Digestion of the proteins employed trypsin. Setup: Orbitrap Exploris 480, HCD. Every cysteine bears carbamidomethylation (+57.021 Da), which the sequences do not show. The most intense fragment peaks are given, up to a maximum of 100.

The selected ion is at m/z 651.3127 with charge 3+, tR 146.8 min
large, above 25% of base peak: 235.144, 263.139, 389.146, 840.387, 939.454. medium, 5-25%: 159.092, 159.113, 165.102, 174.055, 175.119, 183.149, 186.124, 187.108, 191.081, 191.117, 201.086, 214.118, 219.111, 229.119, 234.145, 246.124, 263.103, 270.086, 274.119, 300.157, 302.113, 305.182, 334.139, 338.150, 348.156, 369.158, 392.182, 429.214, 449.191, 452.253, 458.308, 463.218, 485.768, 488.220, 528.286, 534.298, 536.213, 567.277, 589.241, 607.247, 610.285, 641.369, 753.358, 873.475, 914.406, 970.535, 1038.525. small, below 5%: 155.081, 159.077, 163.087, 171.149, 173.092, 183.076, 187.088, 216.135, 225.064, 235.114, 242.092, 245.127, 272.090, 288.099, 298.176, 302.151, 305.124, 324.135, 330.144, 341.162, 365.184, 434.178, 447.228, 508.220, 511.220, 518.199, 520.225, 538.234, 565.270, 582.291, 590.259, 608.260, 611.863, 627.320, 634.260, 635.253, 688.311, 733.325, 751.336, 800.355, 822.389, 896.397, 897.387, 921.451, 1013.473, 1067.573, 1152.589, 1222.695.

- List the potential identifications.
  YVEAFW[Trp->Kynurenin]NVVSWDFASK (confidence 90%)

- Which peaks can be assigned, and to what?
  159.077  internal AS
159.092  Imm-W
159.113  internal VS-CO
173.092  internal EA-CO
183.076  internal EA-H2O
186.124  internal NV-CO
187.108  internal VS
191.117  internal AF-CO
201.086  internal EA
214.118  internal NV
216.135  y2-H2O
219.111  internal AF
229.119  internal VE
234.145  y2
235.144  a2
245.127  b2-H2O
246.124  internal SW-CO
263.103  internal DF
263.139  b2
274.119  internal SW
300.157  internal VEA
302.113  internal WD
305.124  internal W[Trp->Kynurenin]N
305.182  y3
330.144  internal EAF-H2O
334.139  internal DFA
338.150  internal FW[Trp->Kynurenin]
348.156  internal EAF
389.146  internal SWD
392.182  b3
452.253  y4
463.218  b4
536.213  internal SWDF
567.277  y5
582.291  a5
610.285  b5
753.358  y6
800.355  b6
840.387  y7
896.397  b7-H2O
897.387  b7-NH3
914.406  b7
921.451  y8-H2O
939.454  y8
1013.473  b8
1038.525  y9

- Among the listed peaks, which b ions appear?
  b2, b3, b4, b5, b6, b7 and b8.

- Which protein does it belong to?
  Superoxide dismutase (sodB, Q1LR01), residues 174 to 189.